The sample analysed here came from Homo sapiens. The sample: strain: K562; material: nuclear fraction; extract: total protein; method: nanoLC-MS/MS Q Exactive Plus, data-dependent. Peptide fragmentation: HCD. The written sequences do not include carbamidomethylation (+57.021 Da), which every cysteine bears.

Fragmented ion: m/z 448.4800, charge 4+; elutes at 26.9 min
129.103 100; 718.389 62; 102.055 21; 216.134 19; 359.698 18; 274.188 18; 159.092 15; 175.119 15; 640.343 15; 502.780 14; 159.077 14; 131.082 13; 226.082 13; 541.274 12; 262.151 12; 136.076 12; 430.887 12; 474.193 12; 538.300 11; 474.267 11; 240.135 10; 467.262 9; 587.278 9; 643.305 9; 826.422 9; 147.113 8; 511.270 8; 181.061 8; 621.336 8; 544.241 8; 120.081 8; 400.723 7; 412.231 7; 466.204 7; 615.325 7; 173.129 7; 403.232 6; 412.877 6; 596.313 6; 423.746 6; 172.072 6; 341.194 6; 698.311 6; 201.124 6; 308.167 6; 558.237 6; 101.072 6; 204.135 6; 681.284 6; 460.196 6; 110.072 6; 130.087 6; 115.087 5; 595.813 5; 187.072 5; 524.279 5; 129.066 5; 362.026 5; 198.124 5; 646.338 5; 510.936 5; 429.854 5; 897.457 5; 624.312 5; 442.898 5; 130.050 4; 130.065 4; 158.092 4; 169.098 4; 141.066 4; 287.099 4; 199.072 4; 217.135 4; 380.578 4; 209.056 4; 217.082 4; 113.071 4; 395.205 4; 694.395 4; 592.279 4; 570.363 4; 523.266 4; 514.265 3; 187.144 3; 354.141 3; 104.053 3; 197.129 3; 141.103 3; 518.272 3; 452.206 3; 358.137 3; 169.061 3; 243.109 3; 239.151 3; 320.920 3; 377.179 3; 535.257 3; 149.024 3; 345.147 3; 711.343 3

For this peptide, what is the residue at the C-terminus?
R (arginine).

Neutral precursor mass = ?
The expression (m/z − 1.00728) × 4 evaluates to 1789.891 Da.

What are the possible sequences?
ENQKTDAASKPFAEVR
Posterior probability: 99%

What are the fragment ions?
mz,ion
101.072,imm Q
102.055,a1
120.081,imm F
158.092,y1-NH3
175.119,y1
226.082,b2-H2O
274.188,y2
354.141,b3-H2O
359.698,y6++
403.232,y3
423.746,y7++
467.262,y8++
474.267,y4
502.780,y9++
538.300,y10++
595.813,y11++
596.313,y11++ M+1
621.336,y5
646.338,y12++
698.311,b6-H2O
718.389,y6

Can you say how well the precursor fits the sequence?
Calculated m/z 448.4812 implies an error of -2.8 ppm.

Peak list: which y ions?
y1, y2, y3, y4, y5, y6, y7, y8, y9, y10, y11 and y12.

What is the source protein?
Peptidyl-prolyl cis-trans isomerase G (PPIG, Q13427), residues 155 to 170.